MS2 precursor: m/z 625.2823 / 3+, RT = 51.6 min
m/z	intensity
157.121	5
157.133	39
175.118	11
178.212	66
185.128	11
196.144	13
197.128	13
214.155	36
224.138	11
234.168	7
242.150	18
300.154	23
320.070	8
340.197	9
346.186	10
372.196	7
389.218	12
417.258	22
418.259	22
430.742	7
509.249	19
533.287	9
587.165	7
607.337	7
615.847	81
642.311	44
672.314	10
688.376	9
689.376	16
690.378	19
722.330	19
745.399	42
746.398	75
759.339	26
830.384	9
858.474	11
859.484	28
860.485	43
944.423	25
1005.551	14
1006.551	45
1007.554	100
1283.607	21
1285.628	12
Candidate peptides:
1. AIDMC[+57.0215]PK[+114.0429]NASYYGNR [99%]
Mods: carbamidomethylation on C5 and a diglycine remnant of ubiquitin on K7 | Chemical formula: C78H120N24O26S2 | Precursor mass error: +0.2 ppm | From protein: DnaJ homolog subfamily C member 7 (DNAJC7, Q99615) | Protein positions: 54-68 | Observed mass: 1872.825 Da
What each peak is:
ion	m/z
a2+	157.133
y1+	175.118
b2+	185.128
b3+	300.154
y3+	346.186
y4+	509.249
y10++	642.311
y5+	672.314
y11++	722.330
y6+	759.339
y7+	830.384
y8+	944.423
y10+	1283.607

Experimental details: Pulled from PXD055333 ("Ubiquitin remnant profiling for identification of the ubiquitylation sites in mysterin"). The sample under study is from Homo sapiens. Sample conditions: strain: HEK293T; material: cells; genotype: mysterin RING finger mutant (H4014N) overexpression; extract: K-ε-GG ubiquitin remnant peptide enrichment. Protein cleavage by trypsin. MS2 spectra: HCD, acquired on Orbitrap Fusion Lumos.